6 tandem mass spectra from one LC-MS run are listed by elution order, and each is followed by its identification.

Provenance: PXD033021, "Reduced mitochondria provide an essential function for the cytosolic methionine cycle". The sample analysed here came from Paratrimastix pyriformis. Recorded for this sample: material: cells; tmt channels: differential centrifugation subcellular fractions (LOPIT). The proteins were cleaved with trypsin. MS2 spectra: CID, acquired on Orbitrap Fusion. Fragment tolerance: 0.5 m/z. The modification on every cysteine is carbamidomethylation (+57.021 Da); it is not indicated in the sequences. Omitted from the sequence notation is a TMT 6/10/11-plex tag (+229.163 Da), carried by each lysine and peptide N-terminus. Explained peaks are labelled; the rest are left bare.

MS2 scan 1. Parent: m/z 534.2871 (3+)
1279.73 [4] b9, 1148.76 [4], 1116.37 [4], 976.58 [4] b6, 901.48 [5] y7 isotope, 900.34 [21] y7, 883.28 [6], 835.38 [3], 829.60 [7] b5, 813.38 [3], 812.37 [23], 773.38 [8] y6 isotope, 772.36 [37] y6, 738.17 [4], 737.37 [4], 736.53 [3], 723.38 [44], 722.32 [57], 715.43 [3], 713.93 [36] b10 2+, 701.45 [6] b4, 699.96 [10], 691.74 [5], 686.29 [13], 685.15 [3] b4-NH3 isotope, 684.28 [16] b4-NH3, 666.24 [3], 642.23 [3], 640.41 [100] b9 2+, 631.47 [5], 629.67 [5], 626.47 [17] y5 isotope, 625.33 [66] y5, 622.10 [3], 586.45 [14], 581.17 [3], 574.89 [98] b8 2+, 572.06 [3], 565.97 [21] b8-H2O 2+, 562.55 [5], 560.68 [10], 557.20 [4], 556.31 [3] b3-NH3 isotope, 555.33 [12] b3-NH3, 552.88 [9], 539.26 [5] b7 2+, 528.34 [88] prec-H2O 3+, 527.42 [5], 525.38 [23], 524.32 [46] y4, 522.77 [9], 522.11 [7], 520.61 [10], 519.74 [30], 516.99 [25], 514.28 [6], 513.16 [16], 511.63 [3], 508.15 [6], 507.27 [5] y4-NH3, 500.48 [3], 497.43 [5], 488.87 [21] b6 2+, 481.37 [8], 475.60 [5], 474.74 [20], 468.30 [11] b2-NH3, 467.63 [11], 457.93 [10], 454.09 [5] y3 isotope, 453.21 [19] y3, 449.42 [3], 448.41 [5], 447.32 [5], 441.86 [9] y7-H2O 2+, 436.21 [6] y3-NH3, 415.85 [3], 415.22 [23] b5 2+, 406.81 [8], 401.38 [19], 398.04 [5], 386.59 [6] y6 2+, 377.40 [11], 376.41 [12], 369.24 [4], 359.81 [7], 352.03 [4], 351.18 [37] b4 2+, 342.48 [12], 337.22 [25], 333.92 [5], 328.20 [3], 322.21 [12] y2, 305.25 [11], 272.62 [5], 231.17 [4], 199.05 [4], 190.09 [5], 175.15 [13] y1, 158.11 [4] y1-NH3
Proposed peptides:
* RVSEQFTAMFR (99%)

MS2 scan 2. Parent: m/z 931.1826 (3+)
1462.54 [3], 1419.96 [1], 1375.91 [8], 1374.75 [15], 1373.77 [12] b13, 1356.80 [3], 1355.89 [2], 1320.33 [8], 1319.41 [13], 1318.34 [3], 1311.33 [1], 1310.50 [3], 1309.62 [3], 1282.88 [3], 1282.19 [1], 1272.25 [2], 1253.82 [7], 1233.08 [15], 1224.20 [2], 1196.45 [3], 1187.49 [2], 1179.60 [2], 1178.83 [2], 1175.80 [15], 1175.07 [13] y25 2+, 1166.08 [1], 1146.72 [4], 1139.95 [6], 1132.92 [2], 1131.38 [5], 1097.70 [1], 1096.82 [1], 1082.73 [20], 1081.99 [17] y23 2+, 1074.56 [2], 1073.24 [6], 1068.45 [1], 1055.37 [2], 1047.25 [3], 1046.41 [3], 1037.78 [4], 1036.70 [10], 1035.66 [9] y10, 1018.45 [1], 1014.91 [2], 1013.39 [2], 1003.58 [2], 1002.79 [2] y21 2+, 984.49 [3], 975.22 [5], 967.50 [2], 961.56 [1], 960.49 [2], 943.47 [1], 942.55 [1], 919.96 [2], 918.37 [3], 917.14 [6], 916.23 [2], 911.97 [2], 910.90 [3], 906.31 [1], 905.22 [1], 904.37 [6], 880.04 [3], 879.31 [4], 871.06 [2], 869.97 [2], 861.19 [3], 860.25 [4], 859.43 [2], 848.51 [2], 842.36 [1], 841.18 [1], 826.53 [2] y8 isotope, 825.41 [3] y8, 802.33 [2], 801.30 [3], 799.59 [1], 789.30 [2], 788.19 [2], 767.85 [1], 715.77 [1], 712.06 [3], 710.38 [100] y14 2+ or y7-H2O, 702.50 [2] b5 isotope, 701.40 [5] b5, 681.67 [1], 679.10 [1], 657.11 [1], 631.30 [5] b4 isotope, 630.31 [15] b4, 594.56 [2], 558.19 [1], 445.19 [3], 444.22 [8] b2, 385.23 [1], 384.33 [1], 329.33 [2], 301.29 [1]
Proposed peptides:
* VDADASATLGGADGAVRPLPAGVVNIR (99%)

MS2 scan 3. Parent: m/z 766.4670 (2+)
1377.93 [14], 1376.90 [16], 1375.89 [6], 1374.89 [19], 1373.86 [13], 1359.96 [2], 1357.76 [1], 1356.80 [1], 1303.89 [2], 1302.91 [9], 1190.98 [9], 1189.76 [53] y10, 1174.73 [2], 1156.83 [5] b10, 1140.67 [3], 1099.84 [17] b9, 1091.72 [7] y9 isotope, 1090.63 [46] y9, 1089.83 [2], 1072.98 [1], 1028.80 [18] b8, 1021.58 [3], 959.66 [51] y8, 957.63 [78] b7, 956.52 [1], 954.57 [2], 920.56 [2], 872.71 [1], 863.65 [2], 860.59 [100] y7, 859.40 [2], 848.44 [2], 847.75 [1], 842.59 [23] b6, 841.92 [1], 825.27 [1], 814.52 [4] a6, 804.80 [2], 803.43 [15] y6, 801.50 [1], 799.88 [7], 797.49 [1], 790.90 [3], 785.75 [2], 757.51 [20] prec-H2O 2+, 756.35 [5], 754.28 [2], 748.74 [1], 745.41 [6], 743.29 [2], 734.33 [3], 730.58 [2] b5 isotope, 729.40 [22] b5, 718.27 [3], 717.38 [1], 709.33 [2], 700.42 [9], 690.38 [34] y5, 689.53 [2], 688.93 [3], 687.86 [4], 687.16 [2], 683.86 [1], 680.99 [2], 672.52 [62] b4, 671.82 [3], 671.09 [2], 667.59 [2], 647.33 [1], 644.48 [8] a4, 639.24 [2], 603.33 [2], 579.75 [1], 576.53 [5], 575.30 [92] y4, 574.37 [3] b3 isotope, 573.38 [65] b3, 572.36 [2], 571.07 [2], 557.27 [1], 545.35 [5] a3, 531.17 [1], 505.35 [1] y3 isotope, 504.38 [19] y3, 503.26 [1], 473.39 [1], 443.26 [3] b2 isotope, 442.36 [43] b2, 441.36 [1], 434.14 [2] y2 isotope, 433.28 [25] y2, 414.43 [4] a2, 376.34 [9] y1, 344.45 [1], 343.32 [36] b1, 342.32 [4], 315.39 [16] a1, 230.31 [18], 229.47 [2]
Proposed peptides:
* IVMVGLDAAGK (99%)

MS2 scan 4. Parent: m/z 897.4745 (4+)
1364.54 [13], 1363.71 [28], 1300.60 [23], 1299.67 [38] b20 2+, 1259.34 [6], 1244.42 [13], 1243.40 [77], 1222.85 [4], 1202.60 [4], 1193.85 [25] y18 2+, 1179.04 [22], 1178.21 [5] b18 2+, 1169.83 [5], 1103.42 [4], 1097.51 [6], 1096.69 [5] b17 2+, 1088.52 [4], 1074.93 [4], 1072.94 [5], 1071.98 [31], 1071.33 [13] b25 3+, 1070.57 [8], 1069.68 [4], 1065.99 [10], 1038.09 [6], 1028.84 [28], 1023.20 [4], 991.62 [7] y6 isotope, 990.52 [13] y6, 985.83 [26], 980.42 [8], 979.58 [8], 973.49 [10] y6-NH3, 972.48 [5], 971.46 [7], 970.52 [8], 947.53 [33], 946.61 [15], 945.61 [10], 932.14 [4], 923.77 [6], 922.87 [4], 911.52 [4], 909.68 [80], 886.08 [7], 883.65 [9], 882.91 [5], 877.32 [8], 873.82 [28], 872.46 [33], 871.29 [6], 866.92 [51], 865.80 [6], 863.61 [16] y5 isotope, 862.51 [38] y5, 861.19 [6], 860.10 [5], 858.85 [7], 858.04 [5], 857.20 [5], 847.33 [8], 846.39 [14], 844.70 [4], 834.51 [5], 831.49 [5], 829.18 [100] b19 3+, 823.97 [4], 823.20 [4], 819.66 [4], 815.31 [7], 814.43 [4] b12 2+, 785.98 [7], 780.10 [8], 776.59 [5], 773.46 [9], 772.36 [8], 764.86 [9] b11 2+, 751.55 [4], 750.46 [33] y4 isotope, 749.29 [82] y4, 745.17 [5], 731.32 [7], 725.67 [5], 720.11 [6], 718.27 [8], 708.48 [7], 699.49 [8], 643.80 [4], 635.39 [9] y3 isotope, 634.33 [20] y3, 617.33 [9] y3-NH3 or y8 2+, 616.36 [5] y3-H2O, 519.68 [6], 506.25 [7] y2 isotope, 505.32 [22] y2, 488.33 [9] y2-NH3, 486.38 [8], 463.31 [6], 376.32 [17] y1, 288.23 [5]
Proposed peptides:
* TDQLTHLYTLIVHPDNTYEIQIDEEK (99%)

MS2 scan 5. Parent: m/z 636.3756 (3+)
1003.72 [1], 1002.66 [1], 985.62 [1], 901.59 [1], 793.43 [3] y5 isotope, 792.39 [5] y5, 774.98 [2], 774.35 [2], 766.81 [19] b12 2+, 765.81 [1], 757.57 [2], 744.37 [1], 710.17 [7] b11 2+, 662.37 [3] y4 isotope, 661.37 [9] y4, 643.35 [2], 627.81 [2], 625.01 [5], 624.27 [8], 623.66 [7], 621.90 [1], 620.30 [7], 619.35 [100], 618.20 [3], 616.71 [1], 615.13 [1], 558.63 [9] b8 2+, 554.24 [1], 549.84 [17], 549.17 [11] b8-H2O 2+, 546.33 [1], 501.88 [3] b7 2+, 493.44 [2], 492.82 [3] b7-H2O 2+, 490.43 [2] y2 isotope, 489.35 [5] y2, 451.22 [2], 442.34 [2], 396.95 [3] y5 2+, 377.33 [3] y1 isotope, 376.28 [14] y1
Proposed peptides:
* IVSQMLTLMDGIK (90%)

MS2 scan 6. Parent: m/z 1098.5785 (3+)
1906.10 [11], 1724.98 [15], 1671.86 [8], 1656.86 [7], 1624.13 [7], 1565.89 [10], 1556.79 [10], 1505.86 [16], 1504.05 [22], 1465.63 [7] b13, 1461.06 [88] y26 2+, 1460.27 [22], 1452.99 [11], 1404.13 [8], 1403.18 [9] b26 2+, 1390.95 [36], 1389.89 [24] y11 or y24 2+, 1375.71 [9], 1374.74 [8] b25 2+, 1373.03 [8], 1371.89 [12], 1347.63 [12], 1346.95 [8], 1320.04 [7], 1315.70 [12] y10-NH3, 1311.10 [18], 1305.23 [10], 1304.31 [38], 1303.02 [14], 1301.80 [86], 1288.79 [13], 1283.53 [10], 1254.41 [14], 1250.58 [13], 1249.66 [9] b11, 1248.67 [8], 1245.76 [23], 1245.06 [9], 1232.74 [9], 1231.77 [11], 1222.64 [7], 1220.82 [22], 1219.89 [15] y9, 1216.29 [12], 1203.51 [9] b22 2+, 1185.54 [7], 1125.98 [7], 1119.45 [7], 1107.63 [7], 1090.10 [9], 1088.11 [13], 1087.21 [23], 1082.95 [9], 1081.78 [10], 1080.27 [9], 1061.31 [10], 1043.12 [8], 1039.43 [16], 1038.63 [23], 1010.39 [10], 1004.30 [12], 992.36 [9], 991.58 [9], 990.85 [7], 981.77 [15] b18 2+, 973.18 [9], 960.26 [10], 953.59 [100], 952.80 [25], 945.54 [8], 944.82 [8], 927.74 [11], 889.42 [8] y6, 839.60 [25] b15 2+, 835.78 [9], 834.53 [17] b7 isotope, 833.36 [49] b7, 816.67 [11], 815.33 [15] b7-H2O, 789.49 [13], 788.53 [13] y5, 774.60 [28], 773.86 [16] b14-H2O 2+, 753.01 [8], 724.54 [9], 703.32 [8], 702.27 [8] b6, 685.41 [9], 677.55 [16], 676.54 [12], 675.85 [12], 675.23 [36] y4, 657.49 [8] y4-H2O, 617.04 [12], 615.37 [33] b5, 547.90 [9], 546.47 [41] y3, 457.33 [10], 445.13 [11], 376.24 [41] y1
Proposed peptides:
* SGAAVSMPGMMDTVLNLGLNDTTIEGLK (99%)